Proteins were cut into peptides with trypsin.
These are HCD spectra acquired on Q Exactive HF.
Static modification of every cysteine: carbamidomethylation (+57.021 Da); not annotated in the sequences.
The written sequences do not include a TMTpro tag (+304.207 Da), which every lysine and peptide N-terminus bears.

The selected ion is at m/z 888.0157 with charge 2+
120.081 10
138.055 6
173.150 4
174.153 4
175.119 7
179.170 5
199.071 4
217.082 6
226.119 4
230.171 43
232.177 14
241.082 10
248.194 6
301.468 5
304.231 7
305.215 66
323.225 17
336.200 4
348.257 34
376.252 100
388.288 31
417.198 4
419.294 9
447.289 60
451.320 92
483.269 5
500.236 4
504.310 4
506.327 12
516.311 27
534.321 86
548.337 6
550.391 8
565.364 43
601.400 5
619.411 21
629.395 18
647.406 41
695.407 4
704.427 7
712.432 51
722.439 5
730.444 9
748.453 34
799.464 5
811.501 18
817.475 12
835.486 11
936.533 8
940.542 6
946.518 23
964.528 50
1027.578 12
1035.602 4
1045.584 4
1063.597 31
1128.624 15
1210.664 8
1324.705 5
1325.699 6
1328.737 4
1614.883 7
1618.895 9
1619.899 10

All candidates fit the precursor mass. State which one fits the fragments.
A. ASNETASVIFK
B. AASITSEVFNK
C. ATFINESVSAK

It is B, AASITSEVFNK.

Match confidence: 0.99
Peak labels: 120.081 = imm. F, 199.071 = internal SE-H2O, 217.082 = internal SE, 305.215 = intact tag, 348.257 = a(1)+, 376.252 = b(1)+, 417.198 = internal TSEV, 419.294 = a(2)+, 447.289 = b(2)+, 451.320 = y(1)+, 506.327 = a(3)+, 516.311 = b(3)-H2O+, 534.321 = b(3)+, 548.337 = y(2)-NH3+, 565.364 = y(2)+, 619.411 = a(4)+, 629.395 = b(4)-H2O+, 647.406 = b(4)+, 695.407 = y(3)-NH3+, 712.432 = y(3)+, 730.444 = b(5)-H2O+, 748.453 = b(5)+, 811.501 = y(4)+, 817.475 = b(6)-H2O+, 835.486 = b(6)+, 936.533 = a(7)+, 940.542 = y(5)+, 946.518 = b(7)-H2O+, 964.528 = b(7)+, 1027.578 = y(6)+, 1035.602 = a(8)+, 1045.584 = b(8)-H2O+, 1063.597 = b(8)+, 1128.624 = y(7)+, 1210.664 = b(9)+, 1324.705 = b(10)+, 1325.699 = b(10)+ isotope, 1328.737 = y(9)+